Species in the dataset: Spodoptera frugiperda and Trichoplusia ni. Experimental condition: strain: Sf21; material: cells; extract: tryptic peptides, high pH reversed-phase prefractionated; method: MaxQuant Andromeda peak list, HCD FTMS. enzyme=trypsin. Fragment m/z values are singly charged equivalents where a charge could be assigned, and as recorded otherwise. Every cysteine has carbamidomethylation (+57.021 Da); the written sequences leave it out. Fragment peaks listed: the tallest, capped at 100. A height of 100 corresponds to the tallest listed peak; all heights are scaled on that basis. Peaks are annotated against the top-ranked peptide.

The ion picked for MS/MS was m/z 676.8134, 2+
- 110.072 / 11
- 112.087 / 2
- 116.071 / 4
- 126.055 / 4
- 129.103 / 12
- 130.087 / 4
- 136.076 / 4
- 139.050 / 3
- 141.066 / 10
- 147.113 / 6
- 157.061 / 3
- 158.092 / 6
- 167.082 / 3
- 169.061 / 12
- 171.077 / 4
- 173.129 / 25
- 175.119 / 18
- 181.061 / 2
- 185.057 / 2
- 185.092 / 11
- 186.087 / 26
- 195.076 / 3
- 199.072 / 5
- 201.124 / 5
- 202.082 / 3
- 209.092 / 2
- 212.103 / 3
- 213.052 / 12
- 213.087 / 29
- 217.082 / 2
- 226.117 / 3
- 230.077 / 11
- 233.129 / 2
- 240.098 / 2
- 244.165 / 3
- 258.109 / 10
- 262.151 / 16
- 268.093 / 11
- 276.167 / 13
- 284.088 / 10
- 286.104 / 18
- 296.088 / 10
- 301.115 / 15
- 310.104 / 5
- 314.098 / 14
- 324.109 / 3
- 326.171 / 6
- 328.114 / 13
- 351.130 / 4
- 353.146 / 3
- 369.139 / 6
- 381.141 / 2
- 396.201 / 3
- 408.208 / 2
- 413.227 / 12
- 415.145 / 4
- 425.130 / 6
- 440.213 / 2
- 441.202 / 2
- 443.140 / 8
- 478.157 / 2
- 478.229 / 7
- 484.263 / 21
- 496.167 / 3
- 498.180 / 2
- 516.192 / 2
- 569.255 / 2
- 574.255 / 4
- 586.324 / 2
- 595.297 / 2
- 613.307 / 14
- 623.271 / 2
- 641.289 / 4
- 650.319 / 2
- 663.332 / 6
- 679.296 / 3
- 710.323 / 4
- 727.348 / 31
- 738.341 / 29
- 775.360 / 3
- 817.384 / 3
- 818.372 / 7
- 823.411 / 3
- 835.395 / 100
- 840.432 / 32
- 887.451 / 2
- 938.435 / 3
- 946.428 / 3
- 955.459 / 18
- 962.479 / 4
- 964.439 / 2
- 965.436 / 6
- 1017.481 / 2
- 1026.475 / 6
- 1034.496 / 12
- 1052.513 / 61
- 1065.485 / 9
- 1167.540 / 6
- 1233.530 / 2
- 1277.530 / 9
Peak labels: 175.12 y1, 276.17 y2, 413.23 y3, 484.26 y4, 613.31 y5, 727.35 y6, 840.43 y7, 955.46 y8, 478.23 y8++, 1052.51 y9, 1167.54 y10, 641.29 y11++, 186.09 b2, 301.12 b3, 396.20 y3-NH3, 595.30 y5-H2O, 710.32 y6-NH3, 823.41 y7-NH3, 938.44 y8-NH3, 1034.50 y9-H2O, 169.06 b2-NH3, 284.09 b3-NH3, 381.14 b4-NH3, 496.17 b5-NH3, 158.09 a2, 326.17 internal-PDL, 328.11 internal-DPD, 440.21 internal-PDLN, 569.26 internal-PDLNE, 110.07 imm(H), 112.09 imm(R-NH3)
Sequence: ANDPDLNEAHTR, secure
Chemical formula: C54H85N19O22 | Precursor error: +0.4 ppm | Bonds covered: 11 of 11 | Neutral mass: 1351.612 Da | Order not fixed by the main ion series: none